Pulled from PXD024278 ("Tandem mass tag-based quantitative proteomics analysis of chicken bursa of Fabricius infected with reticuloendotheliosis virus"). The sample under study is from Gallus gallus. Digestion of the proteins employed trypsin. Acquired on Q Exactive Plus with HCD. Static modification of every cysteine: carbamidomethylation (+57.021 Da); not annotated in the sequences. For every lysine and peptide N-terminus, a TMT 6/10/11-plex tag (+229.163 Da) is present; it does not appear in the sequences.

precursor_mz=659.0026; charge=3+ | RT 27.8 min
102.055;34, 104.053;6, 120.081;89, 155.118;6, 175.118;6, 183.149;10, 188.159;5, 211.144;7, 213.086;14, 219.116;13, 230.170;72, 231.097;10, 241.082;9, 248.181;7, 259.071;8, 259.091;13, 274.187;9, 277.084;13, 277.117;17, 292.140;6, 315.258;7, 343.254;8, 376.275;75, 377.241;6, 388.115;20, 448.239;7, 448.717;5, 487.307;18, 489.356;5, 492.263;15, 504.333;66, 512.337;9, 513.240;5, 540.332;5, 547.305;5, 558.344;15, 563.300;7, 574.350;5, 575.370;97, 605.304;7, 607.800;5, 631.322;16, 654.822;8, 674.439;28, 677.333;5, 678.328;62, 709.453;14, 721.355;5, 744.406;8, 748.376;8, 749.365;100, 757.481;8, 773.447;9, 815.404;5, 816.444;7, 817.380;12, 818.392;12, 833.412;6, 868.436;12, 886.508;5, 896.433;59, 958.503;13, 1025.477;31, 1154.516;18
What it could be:
1. FN(deam)ADAFEEM(ox)VAQK 99%
PTMs: deamidation on N2 and oxidation on M9; Elemental formula: C82[13C]8H137N17[15N]2O28S; Calculated monoisotopic mass: 1973.9810 Da; Explained intensity: 74%; Cleavages seen: 12 of 12; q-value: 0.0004; Residues whose order the peaks leave open: none
Peak identities: y1 at 376.28, y2 at 504.33, y3 at 575.37, y4 at 674.44, b1 at 377.24, b2 at 492.26, b3 at 563.30, b4 at 678.33, b5 at 749.37, b6 at 896.43, b7 at 1025.48, b8 at 1154.52, y2-17 at 487.31, y3-17 at 558.34, y5-64 at 757.48, y8-17^2 at 605.30, a6 at 868.44, EE-28 internal at 231.10, EE-18 internal at 241.08, EE internal at 259.09, EM(ox) internal at 277.08, FE internal at 277.12, Imm-E at 102.06, Imm-M at 104.05, Imm-F at 120.08, cleaved tag at 230.17